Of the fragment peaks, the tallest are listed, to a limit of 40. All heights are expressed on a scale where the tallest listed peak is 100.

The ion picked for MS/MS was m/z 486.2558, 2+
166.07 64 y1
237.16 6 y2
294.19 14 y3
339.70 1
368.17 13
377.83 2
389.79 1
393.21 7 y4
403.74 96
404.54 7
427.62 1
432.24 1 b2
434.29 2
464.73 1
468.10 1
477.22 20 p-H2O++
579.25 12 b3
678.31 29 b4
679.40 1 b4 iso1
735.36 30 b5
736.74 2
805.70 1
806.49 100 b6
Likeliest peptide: (+229.16)-DSFVGAF 99%
Calculated mass: 970.4963 Da
Explained intensity: 69%
Bonds covered: 5 of 6
Observed mass: 970.497 Da
Cleavage: one end was not made by the enzyme
Residues whose order the peaks leave open: D1-S2

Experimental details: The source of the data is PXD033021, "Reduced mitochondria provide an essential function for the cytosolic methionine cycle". This sample is of Paratrimastix pyriformis origin. Proteolysis was carried out with trypsin. Run on Orbitrap Fusion, fragmented with CID. Fragments were measured at unit resolution, so match them within 0.5 m/z.